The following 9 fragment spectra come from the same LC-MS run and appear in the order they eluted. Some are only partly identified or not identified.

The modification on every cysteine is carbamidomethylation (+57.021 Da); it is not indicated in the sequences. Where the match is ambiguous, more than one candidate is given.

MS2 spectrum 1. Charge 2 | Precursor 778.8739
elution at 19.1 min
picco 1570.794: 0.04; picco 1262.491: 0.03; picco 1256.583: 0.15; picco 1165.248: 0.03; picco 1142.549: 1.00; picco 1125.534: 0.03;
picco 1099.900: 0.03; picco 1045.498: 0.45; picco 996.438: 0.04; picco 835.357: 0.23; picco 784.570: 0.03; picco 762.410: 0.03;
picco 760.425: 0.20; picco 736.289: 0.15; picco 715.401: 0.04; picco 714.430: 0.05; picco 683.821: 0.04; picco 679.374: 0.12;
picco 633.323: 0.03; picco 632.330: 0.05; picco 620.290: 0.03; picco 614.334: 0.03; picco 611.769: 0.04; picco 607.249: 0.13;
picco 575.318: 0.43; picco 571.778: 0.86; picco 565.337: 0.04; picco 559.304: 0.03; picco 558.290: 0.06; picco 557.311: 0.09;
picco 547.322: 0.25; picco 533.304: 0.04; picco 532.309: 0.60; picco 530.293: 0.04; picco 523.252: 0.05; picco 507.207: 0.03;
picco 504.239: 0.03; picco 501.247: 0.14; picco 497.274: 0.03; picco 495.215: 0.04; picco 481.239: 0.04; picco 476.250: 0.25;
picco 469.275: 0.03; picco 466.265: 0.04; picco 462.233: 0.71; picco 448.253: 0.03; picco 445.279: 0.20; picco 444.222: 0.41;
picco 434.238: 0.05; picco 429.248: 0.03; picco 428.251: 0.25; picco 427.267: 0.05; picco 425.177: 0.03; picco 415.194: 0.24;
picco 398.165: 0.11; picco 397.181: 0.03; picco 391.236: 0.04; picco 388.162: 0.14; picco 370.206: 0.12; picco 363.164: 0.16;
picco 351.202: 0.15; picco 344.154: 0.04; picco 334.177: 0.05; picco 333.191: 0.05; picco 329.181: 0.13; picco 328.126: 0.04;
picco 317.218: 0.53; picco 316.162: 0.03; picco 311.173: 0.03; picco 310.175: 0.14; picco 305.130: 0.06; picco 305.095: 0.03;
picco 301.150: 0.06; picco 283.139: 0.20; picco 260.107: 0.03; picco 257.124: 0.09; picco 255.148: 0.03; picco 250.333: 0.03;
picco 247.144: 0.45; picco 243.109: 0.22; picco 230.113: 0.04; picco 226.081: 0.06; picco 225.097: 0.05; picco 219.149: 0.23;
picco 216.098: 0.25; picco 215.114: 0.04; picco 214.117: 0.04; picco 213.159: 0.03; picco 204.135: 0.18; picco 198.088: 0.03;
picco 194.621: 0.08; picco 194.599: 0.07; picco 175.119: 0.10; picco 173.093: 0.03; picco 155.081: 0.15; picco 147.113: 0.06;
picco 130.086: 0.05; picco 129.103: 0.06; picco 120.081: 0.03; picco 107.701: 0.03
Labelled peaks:
mz,ion
147.113,y1 +K
607.249,y5
736.289,y6 +E
835.357,y7 +V
1045.498,y9 +PI
523.252,y9++
1142.549,y10 +P
571.778,y10++
1256.583,y11 +N
173.093,b2 +AT
301.150,b3 +Q
415.194,b4 +N
129.103,y1-H2O
130.086,y1-NH3
620.290,y11-NH3++
683.821,y12-H2O++
155.081,b2-H2O
283.139,b3-H2O
397.181,b4-H2O
398.165,b4-NH3
495.215,b5-NH3
344.154,int TQN
Peptide matches:
1) ATQNPPIVENCGEK (very high)

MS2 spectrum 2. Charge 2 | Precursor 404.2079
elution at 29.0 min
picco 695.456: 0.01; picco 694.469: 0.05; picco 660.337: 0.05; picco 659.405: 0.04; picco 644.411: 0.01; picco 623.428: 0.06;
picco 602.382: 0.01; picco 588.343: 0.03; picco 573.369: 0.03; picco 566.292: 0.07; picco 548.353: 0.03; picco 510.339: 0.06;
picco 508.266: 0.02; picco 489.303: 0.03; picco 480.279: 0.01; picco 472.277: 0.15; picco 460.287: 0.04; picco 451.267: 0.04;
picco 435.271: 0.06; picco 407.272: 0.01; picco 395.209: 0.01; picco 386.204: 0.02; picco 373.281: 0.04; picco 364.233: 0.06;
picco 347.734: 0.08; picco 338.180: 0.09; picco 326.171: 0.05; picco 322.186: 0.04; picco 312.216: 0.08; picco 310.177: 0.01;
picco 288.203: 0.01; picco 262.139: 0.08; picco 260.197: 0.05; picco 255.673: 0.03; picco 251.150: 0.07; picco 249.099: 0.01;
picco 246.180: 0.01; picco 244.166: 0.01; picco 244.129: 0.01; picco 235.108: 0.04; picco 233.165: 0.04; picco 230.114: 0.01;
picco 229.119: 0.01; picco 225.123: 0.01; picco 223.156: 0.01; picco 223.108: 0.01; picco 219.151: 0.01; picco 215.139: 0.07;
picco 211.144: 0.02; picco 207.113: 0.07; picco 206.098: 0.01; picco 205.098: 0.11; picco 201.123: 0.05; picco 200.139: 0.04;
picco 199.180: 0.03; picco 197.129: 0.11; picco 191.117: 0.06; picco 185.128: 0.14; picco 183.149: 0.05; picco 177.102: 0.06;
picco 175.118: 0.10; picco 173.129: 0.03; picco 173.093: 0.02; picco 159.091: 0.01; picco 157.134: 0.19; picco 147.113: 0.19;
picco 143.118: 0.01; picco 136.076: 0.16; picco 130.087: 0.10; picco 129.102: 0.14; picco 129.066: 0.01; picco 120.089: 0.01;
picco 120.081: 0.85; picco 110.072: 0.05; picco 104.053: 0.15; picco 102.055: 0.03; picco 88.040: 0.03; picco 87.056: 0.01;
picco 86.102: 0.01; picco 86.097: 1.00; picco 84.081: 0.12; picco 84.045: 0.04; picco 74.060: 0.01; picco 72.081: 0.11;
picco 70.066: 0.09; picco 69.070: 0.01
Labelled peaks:
mz,ion
147.113,y1 +K
262.139,y2 +D
472.277,y4 +PI
660.337,y6 +GM
205.098,b2 +FG
129.102,y1-H2O
130.087,y1-NH3
244.129,y2-H2O
177.102,a2
183.149,int PI-CO
201.123,int ID-CO
211.144,int PI
229.119,int ID
326.171,int PID
70.066,Imm-P
84.081,Imm-K-NH3
86.097,Imm-L/I
88.040,Imm-D
104.053,Imm-M
120.081,Imm-F
Peptide matches:
1) FGMPIDK (moderate)

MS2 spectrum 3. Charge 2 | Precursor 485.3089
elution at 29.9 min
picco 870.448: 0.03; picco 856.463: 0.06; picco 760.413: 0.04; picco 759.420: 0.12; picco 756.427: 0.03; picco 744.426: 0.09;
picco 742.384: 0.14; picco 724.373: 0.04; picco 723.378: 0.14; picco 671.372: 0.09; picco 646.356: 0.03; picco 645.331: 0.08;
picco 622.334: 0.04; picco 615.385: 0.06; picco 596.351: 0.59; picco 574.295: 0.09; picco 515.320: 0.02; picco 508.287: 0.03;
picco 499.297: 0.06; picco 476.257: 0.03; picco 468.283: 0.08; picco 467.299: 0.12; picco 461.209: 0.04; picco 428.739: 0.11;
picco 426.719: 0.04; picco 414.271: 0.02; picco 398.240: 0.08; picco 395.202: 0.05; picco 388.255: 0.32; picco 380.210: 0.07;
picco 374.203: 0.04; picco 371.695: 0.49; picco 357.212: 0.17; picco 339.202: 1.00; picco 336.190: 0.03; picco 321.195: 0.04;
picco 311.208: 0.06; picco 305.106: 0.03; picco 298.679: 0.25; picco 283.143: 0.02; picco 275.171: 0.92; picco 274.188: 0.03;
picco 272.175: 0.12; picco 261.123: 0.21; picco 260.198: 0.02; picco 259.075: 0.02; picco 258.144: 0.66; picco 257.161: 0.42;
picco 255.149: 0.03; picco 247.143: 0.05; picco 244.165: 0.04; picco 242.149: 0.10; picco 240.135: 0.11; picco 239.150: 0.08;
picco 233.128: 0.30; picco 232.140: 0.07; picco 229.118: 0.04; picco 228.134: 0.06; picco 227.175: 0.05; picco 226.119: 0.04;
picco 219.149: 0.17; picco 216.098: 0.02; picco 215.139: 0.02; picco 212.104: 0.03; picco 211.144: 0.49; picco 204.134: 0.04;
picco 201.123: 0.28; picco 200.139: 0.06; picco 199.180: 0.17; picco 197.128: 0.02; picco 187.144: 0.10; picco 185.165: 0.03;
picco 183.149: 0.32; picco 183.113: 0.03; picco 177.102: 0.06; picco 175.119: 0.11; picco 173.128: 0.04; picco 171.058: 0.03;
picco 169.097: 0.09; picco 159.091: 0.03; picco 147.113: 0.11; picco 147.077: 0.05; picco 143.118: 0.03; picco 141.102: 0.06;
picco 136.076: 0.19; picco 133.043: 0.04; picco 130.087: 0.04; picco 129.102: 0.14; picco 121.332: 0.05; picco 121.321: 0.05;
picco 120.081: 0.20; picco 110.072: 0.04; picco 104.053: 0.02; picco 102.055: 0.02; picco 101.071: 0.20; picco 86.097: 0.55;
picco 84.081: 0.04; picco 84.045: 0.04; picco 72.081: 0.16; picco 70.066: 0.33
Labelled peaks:
mz,ion
147.113,y1 +K
260.198,y2 +I
388.255,y3 +Q
615.385,y5 +VQ
242.149,b3 +AGL
129.102,y1-H2O
130.087,y1-NH3
101.071,a2
72.081,Imm-V
84.045,Imm-Q-NH3
84.081,Imm-K-NH3
86.097,Imm-L/I
Peptide matches:
1) AGLIVQQIK (low)
Probable co-eluting peptide: VSAHINMMNTFGK [z=3] - y2 204.134, b3 258.144, b4 395.202, b5 508.287, b6 622.334

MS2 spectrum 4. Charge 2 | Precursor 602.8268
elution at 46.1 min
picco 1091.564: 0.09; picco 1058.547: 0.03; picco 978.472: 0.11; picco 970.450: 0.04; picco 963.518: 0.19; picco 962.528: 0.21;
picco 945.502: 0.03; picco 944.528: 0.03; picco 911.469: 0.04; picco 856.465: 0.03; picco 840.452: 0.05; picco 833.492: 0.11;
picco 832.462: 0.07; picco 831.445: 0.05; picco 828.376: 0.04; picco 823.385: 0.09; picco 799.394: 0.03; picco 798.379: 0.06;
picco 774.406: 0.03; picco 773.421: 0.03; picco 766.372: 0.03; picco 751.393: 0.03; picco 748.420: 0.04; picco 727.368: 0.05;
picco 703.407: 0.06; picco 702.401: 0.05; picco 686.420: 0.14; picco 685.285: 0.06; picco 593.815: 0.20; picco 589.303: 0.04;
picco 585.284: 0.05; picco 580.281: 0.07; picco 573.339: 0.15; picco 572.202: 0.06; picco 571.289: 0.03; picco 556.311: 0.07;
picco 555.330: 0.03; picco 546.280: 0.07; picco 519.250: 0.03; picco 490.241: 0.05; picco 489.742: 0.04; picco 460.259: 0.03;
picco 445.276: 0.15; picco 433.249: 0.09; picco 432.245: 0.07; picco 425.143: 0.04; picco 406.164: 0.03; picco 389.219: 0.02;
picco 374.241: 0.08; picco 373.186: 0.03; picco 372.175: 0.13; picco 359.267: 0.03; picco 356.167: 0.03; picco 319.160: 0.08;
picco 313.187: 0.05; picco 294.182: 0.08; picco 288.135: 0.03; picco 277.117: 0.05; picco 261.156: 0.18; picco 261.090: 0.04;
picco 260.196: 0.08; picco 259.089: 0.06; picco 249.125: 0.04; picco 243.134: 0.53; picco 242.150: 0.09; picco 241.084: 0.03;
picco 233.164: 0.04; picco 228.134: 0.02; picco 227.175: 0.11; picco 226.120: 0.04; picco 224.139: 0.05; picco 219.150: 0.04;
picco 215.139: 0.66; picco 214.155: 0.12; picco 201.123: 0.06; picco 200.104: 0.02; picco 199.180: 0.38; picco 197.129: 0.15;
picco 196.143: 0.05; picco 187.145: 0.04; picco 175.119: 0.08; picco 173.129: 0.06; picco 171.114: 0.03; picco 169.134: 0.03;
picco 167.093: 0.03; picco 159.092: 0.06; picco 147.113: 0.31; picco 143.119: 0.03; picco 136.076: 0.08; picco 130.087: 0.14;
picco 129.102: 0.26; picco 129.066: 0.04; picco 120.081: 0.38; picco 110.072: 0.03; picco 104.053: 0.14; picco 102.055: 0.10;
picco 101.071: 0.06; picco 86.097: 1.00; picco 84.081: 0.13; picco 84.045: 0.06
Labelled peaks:
mz,ion
147.113,y1 +K
261.156,y2 +N
374.241,y3 +L
445.276,y4 +A
573.339,y5 +Q
686.420,y6 +I
833.492,y7 +F
962.528,y8 +E
1091.564,y9 +E
546.280,y9++
243.134,b2 +LE
372.175,b3 +E
519.250,b4 +F
1058.547,b9
129.102,y1-H2O
130.087,y1-NH3
556.311,y5-NH3
944.528,y8-H2O
945.502,y8-NH3
215.139,a2
200.104,int QA
214.155,int IQ-CO
228.134,int LN
242.150,int IQ
249.125,int EF-CO
277.117,int EF
313.187,int IQA
389.219,int FIQ
84.045,Imm-E-H2O
84.081,Imm-K-NH3
86.097,Imm-L/I
101.071,Imm-Q
102.055,Imm-E
120.081,Imm-F
Peptide matches:
1) LEEFIQALNK (high)

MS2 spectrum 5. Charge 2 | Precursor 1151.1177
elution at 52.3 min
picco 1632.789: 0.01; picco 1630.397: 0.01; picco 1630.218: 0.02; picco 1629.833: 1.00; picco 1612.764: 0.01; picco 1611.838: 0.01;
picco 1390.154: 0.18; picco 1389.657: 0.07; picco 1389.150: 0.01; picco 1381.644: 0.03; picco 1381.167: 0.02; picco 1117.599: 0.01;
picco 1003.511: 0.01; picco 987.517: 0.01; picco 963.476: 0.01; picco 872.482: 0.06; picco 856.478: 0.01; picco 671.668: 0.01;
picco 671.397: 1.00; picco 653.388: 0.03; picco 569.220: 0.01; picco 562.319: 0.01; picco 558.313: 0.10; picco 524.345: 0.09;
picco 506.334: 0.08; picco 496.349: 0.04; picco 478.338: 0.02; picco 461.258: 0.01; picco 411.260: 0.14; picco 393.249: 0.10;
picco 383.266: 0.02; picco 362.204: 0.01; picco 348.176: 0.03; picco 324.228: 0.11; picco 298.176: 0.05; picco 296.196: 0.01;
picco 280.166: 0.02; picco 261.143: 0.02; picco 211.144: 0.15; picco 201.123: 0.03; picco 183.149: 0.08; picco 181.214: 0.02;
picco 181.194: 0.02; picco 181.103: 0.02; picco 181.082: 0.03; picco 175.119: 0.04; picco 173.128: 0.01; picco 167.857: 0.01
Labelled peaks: nothing assigned
Peptide matches: no confident match

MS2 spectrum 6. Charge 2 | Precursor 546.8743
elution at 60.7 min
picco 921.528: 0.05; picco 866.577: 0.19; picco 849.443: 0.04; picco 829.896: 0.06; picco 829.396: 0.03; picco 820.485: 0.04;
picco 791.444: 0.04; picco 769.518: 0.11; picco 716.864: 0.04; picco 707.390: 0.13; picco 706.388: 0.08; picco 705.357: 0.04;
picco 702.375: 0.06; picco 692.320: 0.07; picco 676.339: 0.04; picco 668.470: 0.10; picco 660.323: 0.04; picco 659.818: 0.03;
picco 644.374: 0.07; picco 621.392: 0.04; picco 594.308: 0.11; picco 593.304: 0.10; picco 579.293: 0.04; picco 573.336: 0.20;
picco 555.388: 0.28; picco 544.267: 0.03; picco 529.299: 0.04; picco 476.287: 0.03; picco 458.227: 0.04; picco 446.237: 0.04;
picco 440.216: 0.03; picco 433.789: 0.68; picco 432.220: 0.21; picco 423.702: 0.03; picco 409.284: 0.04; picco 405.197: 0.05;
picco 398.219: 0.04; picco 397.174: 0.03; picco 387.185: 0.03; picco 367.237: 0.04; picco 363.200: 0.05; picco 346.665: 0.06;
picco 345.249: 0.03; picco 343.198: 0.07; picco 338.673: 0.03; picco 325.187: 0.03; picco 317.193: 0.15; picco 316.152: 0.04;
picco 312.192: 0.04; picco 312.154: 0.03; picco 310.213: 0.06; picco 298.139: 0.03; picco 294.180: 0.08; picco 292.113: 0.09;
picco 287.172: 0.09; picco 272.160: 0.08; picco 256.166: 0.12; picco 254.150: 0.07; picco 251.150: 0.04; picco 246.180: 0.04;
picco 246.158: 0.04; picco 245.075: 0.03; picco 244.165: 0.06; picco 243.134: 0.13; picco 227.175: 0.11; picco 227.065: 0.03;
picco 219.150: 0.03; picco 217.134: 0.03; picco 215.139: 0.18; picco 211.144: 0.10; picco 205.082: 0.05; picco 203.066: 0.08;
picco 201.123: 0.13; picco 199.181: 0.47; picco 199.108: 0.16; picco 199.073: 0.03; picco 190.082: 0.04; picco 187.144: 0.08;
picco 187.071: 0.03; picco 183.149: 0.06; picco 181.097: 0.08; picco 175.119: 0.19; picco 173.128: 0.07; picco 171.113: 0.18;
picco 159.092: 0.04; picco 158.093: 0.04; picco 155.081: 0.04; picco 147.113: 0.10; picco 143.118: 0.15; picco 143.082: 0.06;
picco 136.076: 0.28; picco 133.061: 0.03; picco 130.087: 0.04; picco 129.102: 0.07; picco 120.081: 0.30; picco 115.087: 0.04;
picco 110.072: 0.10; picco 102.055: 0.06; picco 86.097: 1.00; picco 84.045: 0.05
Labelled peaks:
mz,ion
147.113,y1 +K
246.180,y2 +V
345.249,y3 +V
555.388,y5 +PI
668.470,y6 +I
769.518,y7 +T
866.577,y8 +P
433.789,y8++
227.175,b2 +LI
129.102,y1-H2O
130.087,y1-NH3
199.181,a2
294.180,int IPT-H2O
310.213,int PIV
312.192,int IPT
621.392,int PTIPIV
86.097,Imm-L/I
Peptide matches:
1) LIPTIPIVVK (high)

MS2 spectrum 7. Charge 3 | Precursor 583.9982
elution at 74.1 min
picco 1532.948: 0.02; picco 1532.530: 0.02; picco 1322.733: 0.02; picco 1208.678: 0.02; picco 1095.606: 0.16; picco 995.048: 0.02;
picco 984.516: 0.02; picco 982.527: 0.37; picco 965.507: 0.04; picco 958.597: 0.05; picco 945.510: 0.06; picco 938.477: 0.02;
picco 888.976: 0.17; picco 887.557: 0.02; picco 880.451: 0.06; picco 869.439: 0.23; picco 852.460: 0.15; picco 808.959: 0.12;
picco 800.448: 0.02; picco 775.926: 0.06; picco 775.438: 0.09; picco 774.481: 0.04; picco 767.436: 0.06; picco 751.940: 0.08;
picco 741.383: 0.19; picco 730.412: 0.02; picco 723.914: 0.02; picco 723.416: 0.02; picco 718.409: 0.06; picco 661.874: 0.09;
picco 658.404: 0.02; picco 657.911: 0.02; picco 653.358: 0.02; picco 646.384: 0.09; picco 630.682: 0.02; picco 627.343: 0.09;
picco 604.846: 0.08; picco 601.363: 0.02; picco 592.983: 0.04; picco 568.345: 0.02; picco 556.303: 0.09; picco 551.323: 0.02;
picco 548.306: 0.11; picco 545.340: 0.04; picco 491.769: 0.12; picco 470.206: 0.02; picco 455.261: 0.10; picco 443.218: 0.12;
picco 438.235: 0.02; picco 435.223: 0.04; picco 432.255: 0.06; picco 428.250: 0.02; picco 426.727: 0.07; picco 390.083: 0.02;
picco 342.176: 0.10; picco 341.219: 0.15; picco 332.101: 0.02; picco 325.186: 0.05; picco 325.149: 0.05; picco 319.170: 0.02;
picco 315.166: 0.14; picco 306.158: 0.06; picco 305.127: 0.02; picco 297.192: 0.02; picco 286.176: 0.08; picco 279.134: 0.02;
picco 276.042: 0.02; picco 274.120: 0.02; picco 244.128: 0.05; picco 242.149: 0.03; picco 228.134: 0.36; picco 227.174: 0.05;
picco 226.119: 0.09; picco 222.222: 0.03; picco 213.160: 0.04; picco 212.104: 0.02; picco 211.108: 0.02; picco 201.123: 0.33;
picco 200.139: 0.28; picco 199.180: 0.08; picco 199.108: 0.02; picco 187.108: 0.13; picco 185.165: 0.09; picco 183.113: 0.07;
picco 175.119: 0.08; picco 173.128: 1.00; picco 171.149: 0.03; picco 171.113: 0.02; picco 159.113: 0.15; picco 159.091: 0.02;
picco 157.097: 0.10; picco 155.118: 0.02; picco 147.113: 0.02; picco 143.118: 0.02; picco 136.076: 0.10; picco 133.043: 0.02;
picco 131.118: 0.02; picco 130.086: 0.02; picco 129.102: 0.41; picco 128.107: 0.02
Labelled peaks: nothing assigned
Peptide matches: unassigned

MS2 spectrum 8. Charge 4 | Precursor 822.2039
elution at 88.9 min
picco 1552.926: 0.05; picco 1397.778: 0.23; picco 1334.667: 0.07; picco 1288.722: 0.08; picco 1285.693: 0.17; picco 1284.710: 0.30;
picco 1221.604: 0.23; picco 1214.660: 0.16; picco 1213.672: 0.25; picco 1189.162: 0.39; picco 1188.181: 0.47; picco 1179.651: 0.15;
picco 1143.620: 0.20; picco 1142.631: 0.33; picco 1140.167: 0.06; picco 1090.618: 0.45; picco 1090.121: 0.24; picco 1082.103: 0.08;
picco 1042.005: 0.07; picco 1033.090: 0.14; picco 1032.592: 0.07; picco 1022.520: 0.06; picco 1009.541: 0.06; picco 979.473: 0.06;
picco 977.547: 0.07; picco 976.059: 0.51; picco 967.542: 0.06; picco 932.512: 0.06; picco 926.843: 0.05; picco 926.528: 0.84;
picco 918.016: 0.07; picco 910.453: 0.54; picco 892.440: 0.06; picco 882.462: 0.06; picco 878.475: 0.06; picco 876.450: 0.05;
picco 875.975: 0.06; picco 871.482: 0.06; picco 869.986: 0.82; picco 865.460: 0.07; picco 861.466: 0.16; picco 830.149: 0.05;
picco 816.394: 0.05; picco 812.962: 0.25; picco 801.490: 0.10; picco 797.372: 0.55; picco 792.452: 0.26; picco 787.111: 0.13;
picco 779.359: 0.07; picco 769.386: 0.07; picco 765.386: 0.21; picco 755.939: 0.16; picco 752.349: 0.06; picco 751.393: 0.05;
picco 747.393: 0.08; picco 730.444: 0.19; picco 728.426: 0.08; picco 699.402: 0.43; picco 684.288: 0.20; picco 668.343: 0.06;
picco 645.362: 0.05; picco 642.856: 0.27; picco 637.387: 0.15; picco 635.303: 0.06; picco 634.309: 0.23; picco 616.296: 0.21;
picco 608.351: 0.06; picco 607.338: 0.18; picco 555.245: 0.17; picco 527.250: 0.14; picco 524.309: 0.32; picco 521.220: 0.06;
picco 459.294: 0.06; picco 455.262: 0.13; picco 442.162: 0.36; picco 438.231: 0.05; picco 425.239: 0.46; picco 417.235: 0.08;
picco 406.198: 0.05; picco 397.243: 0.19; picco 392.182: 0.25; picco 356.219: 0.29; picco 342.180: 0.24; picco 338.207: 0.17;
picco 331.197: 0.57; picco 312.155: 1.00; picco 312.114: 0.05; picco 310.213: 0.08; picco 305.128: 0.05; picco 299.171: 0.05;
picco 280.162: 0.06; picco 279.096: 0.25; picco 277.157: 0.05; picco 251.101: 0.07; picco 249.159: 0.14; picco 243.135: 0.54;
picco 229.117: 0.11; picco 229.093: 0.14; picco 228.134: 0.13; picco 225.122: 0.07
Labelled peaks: nothing assigned
Peptide matches: no confident match

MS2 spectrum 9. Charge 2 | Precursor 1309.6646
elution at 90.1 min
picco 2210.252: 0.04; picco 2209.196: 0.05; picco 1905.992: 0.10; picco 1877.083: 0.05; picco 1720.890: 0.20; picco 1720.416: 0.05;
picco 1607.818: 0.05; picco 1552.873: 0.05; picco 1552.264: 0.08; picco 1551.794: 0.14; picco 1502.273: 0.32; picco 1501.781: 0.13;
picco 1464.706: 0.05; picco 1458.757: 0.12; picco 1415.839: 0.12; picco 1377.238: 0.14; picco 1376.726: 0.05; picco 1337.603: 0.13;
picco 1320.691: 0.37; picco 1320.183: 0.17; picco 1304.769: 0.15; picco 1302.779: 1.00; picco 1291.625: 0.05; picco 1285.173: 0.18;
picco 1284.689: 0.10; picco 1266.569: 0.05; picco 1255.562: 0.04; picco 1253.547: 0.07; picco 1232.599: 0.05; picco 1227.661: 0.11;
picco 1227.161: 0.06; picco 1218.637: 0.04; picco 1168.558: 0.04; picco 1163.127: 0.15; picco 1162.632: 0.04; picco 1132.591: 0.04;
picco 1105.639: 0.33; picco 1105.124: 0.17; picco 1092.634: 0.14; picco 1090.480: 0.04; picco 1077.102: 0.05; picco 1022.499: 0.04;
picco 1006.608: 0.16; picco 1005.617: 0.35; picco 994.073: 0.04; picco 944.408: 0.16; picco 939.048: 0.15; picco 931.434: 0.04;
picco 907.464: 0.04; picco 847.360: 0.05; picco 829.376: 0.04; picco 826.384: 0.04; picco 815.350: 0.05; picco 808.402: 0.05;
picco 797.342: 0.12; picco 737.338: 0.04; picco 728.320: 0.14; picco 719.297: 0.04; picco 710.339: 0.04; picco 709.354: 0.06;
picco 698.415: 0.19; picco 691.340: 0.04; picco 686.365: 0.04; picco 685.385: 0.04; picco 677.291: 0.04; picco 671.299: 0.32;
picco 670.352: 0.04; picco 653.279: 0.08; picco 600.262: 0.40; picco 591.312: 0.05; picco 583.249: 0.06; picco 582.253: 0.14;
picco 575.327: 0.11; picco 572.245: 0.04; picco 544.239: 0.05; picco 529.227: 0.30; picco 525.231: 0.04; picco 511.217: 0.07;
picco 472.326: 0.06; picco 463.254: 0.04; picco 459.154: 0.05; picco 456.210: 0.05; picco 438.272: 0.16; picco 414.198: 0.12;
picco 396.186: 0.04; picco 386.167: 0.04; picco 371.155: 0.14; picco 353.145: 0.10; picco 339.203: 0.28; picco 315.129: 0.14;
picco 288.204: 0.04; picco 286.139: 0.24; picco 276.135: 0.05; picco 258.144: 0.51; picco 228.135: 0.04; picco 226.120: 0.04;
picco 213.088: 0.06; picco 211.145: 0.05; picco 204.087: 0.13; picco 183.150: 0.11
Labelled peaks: nothing assigned
Peptide matches: no reliable match

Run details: Biological source: Psylliodes chrysocephalus. Recorded for this sample: material: whole body, adult females (pool of 4). Digestion enzyme: trypsin. MS2 spectra: HCD, acquired on Q Exactive.